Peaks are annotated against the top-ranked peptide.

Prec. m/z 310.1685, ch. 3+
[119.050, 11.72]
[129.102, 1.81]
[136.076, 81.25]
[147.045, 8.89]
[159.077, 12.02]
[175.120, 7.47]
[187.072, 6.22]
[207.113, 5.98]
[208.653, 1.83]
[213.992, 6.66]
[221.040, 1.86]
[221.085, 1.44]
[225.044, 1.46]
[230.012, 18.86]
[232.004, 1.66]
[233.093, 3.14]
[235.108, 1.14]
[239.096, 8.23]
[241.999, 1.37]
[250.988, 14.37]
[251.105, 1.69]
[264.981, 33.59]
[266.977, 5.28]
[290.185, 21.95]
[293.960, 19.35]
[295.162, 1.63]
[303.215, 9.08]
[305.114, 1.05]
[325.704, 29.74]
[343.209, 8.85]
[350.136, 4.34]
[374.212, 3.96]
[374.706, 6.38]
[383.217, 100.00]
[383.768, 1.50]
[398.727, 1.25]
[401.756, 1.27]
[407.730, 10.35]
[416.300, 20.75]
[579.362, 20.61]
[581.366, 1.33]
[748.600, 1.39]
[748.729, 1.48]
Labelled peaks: y1 at 175.120, y2 at 303.215, y3 at 416.300, y3++ at 208.653, y4 at 579.362, y4++ at 290.185, y5++ at 325.704, y6++ at 383.217, b3 at 350.136, y6-H2O++ at 374.212, y6-NH3++ at 374.706, a2 at 251.105, int(DA-CO) at 159.077, int(DA) at 187.072, int(AY-CO) at 207.113, int(AY) at 235.108, imm(Y) at 136.076
Top candidate: YDAYLKR
Confidence: 0.99
Mods: none
Theoretical neutral mass: 927.4814 Da
Error: +2.4 ppm
Matched intensity: 66%
Backbone bonds with an ion: 6 of 6

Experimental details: Sampled organism(s): Homo sapiens. The method of fragmentation was HCD.